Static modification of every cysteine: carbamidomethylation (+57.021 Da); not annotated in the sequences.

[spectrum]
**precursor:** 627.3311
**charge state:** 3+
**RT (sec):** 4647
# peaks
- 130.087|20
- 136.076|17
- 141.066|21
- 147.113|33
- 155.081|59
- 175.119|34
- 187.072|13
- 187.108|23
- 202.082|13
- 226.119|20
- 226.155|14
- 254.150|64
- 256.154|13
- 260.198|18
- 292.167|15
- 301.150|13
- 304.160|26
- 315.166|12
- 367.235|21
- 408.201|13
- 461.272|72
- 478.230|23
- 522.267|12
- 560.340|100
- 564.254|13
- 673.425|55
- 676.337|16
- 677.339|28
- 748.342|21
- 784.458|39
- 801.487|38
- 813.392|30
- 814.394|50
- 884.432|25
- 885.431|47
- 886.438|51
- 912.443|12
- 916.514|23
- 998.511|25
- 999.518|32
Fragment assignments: y1-NH3 130.087, immonium Y 136.076, y1 147.113, b2 187.072, y2 260.198, int. VSN 301.150, b3 315.166, y4 461.272, b4 478.230, y5 560.340, y6 673.425, y7-NH3 784.458, y7 801.487, y8 916.514
Candidates, best first:
#1 ADKYKQETDQLVSNLK (very high)
Theoretical neutral mass: 1878.9687 Da; Error: +1.5 ppm; Cleavages seen: 10 of 15; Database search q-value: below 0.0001; Species: Mus musculus; Measured neutral mass: 1878.971 Da; Order not shown by the fragments: A1-D2, K5-T8, S13-N14

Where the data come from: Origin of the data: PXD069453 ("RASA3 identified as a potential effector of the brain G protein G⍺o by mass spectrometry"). In terms of species, the sample is from Mus musculus. Recorded for this sample: material: whole brain lysate immunoprecipitate; treatment: control IgG IP; extract: gel plug in-gel tryptic digest. The enzyme used for digestion was trypsin. Spectra from Q Exactive Plus.